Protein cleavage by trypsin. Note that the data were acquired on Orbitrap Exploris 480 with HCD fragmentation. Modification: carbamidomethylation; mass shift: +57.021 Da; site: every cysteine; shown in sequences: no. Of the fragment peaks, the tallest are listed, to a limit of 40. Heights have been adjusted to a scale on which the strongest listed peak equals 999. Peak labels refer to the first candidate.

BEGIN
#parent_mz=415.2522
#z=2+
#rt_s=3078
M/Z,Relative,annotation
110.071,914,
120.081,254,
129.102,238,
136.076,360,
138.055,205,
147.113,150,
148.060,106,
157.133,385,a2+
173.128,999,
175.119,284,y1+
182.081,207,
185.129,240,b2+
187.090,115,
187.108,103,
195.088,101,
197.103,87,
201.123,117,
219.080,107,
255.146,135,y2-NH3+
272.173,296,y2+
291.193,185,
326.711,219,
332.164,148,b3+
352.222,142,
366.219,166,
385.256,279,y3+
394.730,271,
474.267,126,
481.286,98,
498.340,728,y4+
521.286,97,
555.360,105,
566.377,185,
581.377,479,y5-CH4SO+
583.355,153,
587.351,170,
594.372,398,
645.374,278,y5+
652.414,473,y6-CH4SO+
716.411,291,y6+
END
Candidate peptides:
1. IAM[+15.9949]IIPR, confident, 99%
Modified residues: oxidation on M3
Chemical formula: C37H68N10O9S
Calculated mass: 828.4891 Da
Mass error: +0.8 ppm
Intensity explained: 39%
Backbone bonds with an ion: 6 of 6
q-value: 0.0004
Neutral mass: 828.490 Da
Stretches of unproven order: none